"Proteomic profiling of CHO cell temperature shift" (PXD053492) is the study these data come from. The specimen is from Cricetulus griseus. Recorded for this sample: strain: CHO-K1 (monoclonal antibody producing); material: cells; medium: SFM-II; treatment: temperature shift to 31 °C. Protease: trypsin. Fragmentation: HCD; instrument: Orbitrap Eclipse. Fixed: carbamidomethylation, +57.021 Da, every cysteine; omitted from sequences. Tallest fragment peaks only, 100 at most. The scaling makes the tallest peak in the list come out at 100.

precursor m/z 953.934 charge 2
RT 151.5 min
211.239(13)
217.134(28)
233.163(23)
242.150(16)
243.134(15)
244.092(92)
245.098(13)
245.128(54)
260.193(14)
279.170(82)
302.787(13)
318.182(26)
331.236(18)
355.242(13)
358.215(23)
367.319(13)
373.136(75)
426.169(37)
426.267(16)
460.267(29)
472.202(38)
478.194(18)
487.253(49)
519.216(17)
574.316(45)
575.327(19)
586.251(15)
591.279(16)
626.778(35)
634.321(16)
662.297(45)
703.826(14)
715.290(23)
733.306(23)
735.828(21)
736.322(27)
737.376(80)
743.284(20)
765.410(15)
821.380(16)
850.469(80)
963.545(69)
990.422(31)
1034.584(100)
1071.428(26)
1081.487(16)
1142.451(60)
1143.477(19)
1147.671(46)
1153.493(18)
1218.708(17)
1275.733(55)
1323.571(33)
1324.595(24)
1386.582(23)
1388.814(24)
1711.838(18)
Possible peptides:
* YFDMWGGDVAPFIEFL 85%
Mods: none | Chemical formula: C94H123N17O24S | Calculated monoisotopic mass: 1905.8648 Da | Share of listed intensity explained: 16% | Cleavages seen: 6 of 15 | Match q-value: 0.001 | Precursor neutral mass: 1905.853 Da | Peptide ends: one end was not made by the enzyme
Assigned peaks:
279.170 y2
426.169 b3
715.290 a5
743.284 b5
765.410 y6
1071.428 b9
1142.451 b10
1386.582 b12